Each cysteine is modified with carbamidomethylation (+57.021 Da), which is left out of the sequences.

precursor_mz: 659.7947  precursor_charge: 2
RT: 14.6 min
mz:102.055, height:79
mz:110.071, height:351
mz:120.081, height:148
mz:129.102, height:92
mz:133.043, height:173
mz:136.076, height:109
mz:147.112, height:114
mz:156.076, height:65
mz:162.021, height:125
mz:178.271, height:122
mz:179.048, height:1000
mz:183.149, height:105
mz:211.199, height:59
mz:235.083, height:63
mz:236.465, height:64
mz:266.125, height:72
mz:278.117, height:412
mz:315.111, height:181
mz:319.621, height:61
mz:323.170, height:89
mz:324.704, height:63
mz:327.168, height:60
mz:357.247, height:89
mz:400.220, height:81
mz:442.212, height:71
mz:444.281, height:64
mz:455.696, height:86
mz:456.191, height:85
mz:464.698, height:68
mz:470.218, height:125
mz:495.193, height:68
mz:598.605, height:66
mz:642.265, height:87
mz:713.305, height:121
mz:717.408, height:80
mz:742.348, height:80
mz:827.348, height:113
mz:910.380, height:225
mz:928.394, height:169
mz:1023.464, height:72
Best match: FNAHGDANTIVC
Certainty: 99%
Other candidates: -
Theoretical neutral mass: 1317.5772 Da | Mass error: -1.8 ppm | Bond coverage: 7 of 11 | Precursor neutral mass: 1317.575 Da | Cleavage: one end was not made by the enzyme | Order not fixed by the main ion series: F1-H4, G5-D6
Explained peaks: [(179.048, "y1"), (278.117, "y2"), (470.218, "b4"), (642.265, "b6"), (713.305, "b7"), (827.348, "b8"), (928.394, "b9"), (464.698, "b9^2"), (910.380, "b9-18"), (455.696, "b9-18^2"), (456.191, "b9-17^2"), (1023.464, "b10-18"), (266.125, "int. AHG"), (400.220, "int. ANTI"), (110.071, "imm(H)"), (120.081, "imm(F)"), (133.043, "imm(C(cam))")]

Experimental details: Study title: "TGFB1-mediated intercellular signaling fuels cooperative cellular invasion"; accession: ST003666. Taxon: Homo sapiens. Sample conditions: material: conditioned medium; strain: follower subpopulation. The digesting enzyme was trypsin. The fragmentation method was HCD, and the measurements were made on Thermo Orbitrap Fusion Lumos Tribrid.